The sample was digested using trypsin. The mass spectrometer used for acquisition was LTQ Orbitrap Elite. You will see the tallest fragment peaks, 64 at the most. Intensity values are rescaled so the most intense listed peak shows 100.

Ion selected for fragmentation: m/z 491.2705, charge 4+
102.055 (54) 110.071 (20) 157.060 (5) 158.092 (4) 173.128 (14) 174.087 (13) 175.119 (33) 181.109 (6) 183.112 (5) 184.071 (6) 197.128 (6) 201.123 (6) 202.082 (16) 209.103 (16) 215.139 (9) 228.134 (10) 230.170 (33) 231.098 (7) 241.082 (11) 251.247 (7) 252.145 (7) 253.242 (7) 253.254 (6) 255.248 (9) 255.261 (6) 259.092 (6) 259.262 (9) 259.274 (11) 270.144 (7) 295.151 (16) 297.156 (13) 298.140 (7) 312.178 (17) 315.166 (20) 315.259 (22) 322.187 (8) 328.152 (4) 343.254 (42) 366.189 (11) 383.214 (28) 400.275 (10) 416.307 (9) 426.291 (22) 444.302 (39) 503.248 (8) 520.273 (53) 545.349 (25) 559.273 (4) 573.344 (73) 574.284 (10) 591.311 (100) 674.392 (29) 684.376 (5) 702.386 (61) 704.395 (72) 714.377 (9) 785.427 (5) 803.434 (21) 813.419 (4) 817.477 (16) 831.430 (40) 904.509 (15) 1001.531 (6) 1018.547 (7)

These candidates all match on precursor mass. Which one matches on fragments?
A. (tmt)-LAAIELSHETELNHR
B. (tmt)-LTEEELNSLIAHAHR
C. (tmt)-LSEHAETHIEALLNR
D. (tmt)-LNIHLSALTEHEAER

The answer is (tmt)-LTEEELNSLIAHAHR, option B. Count of matched b and y ions: 3 for A, 14 for B, 3 for C and 2 for D.

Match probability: 99%
Peak annotations: 102.055 is imm E | 110.071 is imm H | 158.092 is y1-NH3+ | 173.128 is int. SL-CO | 174.087 is int. NS-CO | 175.119 is y1+ | 181.109 is int. AH-CO | 183.112 is int. SL-H2O | 184.071 is int. NS-H2O | 201.123 is int. SL | 202.082 is int. NS | 209.103 is int. AH | 228.134 is int. LN | 230.170 is tag ion | 231.098 is int. TE | 241.082 is int. EE-H2O | 259.092 is int. EE | 295.151 is y2-NH3+ | 297.156 is int. LNS-H2O | 312.178 is y2+ | 315.166 is int. LNS | 315.259 is a1+ | 322.187 is int. IAH | 343.254 is b1+ | 366.189 is y3-NH3+ | 383.214 is y3+ | 416.307 is a2+ | 426.291 is b2-H2O+ | 444.302 is b2+ | 503.248 is y4-NH3+ | 520.273 is y4+ | 545.349 is a3+ | 573.344 is b3+ | 574.284 is y5-NH3+ | 591.311 is y5+ | 674.392 is a4+ | 684.376 is b4-H2O+ | 702.386 is b4+ | 704.395 is y6+ | 803.434 is a5+ | 813.419 is b5-H2O+ | 817.477 is y7+ | 831.430 is b5+ | 904.509 is y8+ | 1001.531 is y9-NH3+ | 1018.547 is y9+